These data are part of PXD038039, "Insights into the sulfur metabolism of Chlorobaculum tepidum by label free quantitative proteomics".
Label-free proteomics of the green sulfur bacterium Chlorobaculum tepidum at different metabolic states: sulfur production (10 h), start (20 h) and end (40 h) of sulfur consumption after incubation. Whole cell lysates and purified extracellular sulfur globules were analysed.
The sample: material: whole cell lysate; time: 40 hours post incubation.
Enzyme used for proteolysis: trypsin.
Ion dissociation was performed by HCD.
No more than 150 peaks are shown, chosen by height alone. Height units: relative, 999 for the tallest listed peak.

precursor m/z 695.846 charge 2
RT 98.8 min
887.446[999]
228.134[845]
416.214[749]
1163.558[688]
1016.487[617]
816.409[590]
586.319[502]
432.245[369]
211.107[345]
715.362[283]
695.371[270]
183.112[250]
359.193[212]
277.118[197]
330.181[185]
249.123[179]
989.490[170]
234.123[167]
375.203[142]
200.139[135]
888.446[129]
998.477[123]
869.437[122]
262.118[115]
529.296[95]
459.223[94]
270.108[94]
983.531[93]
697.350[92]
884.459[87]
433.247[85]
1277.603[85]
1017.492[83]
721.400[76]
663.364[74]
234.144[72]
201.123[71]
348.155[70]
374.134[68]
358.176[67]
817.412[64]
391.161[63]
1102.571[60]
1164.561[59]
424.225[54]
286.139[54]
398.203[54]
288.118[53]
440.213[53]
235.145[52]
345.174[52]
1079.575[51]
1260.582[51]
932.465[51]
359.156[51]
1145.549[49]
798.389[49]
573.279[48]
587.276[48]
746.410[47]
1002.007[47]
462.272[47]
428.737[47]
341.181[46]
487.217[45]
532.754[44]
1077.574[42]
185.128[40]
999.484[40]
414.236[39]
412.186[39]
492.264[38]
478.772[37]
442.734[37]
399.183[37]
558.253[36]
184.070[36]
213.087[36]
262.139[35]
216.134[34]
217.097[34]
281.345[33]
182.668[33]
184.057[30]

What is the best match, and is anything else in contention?
LNFEATEGLGPDK (confident, 99%)

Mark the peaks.
ion	m/z
y9	887.446
b2	228.134
y4	416.214
y11	1163.558
y10	1016.487
y8	816.409
y6	586.319
b2-NH3	211.107
y7	715.362
y3	359.193
int FE	277.118
int FE-CO	249.123
int NF-CO	234.123
b3	375.203
a2	200.139
y9 isotope	888.446
y10-H2O	998.477
y9-H2O	869.437
int NF	262.118
y5	529.296
int GPD	270.108
y12	1277.603
y10 isotope	1017.492
int FEA	348.155
b3-NH3	358.176
y8 isotope	817.412
int NFE	391.161
y11 isotope	1164.561
y4-H2O	398.203
int TEG	288.118
y12-NH3	1260.582
int ATEG	359.156
y11-H2O	1145.549
y11-H2O²⁺	573.279
y3-H2O	341.181
b4-NH3	487.217
y10-H2O isotope	999.484
y4-NH3	399.183
b5-NH3	558.253
int PD	213.087
y2	262.139
Probable co-eluting peptide: ALKHDGVYVIGDATNVPTSK (3+), giving b2 185.128, y2 234.144, y4 432.245, b7 721.400, b8 884.459, y9 932.465, b9 983.531, y10 989.490, y11 1102.571